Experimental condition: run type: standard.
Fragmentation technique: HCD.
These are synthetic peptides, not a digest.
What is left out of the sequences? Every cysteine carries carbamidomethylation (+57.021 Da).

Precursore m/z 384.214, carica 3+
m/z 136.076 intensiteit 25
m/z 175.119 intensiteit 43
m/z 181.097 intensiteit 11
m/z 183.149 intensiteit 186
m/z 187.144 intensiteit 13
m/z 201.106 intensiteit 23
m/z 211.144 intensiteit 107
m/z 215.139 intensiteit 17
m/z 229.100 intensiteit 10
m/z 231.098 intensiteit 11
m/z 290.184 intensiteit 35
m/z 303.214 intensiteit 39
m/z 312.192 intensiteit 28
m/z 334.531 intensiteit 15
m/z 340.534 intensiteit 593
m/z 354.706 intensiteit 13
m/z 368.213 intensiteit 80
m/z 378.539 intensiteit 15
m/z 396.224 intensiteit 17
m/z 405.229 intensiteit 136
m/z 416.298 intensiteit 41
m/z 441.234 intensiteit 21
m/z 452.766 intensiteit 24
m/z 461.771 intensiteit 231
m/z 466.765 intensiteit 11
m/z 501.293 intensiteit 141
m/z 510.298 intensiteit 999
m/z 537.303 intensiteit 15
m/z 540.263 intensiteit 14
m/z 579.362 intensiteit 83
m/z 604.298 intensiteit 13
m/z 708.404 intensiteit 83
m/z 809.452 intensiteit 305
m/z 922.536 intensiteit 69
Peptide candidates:
#1 MPLTEYLKR - 99%
Modifications: none; Formula: C52H87N13O14S; Theoretical neutral mass: 1149.6216 Da; Precursor neutral mass: 1149.620 Da; Order not fixed by the main ion series: none
Annotated peaks:
| m/z | ion |
|---|---|
| 136.076 | imm. Y |
| 175.119 | y1 |
| 183.149 | int(PL-CO) |
| 187.144 | int(LT-CO) |
| 201.106 | a2 |
| 211.144 | int(PL) |
| 215.139 | int(LT) |
| 229.100 | b2 |
| 231.098 | int(TE) |
| 290.184 | y4++ |
| 303.214 | y2 |
| 312.192 | int(PLT) |
| 340.534 | y8+++ |
| 354.706 | y5++ |
| 378.539 | precursor-NH3+++ |
| 396.224 | y6-H2O++ |
| 405.229 | y6++ |
| 416.298 | y3 |
| 441.234 | int(PLTE) |
| 452.766 | y7-H2O++ |
| 461.771 | y7++ |
| 501.293 | y8-H2O++ |
| 510.298 | y8++ |
| 579.362 | y4 |
| 604.298 | int(PLTEY) |
| 708.404 | y5 |
| 809.452 | y6 |
| 922.536 | y7 |